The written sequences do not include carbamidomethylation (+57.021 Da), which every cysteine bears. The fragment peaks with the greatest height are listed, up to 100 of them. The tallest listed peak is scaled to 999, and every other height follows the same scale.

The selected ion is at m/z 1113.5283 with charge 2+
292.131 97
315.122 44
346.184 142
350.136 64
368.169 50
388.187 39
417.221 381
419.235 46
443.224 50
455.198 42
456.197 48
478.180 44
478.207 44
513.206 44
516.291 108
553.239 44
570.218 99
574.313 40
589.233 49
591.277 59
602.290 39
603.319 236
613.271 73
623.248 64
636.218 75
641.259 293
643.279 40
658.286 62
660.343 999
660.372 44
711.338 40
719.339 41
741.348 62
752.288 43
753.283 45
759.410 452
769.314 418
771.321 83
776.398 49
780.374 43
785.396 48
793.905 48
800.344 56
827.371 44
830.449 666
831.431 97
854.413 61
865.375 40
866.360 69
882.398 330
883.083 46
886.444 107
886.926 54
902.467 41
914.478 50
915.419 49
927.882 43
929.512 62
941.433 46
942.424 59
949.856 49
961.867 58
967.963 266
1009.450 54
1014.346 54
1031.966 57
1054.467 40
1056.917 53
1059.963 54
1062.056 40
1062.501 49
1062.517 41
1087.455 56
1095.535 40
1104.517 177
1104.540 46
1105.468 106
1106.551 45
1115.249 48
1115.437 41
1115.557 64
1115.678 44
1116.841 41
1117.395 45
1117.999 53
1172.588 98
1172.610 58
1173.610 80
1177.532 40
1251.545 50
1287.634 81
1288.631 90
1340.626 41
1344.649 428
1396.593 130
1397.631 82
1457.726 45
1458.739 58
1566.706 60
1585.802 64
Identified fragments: 292.131 b2; 346.184 y4; 417.221 y5; 455.198 b3; 516.291 y6; 570.218 b4; 603.319 y7; 660.343 y8; 759.410 y9; 830.449 y10; 929.512 y11; 1104.517 parent-NH3^2+; 1172.610 y13; 1173.610 y13 isotope; 1287.634 y14; 1288.631 y14 isotope; 1344.649 y15; 1457.726 y16; 1458.739 y16 isotope
Putative IDs: {"YQYDPTLGDDQVAVGSVAGGGR picked at isotope +1": 0.90}
Modified residues: none | Chemical formula: C95H145N27O35 | Calculated monoisotopic mass: 2224.0396 Da | Share of listed intensity explained: 44% | Neutral mass: 2225.042 Da (M+1 peak)

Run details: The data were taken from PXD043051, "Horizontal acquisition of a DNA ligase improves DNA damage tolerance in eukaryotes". The sample originates from Adineta vaga. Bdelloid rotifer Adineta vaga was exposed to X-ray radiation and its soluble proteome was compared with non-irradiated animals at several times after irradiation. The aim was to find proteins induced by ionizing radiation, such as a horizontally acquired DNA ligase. Conditions of this sample: material: whole animal soluble protein extract. Digestion enzyme: trypsin. Source instrument: timsTOF Pro.